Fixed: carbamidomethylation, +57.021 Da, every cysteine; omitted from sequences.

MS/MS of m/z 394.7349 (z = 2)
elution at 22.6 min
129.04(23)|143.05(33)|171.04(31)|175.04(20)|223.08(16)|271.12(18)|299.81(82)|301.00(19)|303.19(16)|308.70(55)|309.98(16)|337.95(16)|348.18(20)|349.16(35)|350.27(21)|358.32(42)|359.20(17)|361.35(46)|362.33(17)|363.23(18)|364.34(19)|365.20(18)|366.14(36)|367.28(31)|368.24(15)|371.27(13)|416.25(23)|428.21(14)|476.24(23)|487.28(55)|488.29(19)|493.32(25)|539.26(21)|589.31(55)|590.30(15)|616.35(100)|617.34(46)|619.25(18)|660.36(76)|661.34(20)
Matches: {"KALDVSR": "90%"}
Modifications: none
Mass error: +0.1 ppm
Share of listed intensity explained: 22%
Protein match: RNA helicase (TCDM_04204, V5B1V6)
Residues: 179-185
Taxon: Trypanosoma cruzi
Neutral mass: 787.455 Da
Matched peaks: 175.04 [y1], 361.35 [y3], 476.24 [y4], 589.31 [y5], 660.36 [y6], 428.21 [b4], 590.30 [y5 isotope], 661.34 [y6 isotope]

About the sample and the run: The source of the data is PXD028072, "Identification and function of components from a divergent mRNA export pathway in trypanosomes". Derived from Trypanosoma cruzi Dm28c. The protease here was trypsin. Instrument for these spectra: LTQ Orbitrap XL ETD. Fragment masses are of low resolution, good to about 0.5 m/z.